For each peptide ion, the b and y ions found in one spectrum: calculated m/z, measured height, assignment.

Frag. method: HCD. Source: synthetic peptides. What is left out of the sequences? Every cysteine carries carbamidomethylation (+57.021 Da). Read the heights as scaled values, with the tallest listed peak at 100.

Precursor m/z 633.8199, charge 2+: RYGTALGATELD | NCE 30
134.045 6 y1+
247.129 44 y2+
395.714 12 b8++
446.238 12 b9++
549.278 12 b5+
662.362 31 b6+
719.383 19 b7+
790.421 38 b8+
891.468 25 b9+
1020.511 100 b10+

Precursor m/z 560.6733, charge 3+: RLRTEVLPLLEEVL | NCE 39
132.102 26 y1+
231.170 10 y2+
328.696 2 b5++
378.230 3 b6++
434.772 18 b7++
483.298 17 b8++
527.341 3 b4+
539.840 73 b9++
596.382 48 b10++
660.904 100 b11++
725.425 64 b12++
868.536 6 b7+
1078.673 4 b9+

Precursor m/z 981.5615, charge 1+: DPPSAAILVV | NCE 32
213.087 13 b2+
310.140 2 b3+
397.172 12 b4+
468.209 21 b5+
539.246 100 b6+
652.330 68 b7+
765.414 44 b8+
769.482 4 y8+
864.483 12 b9+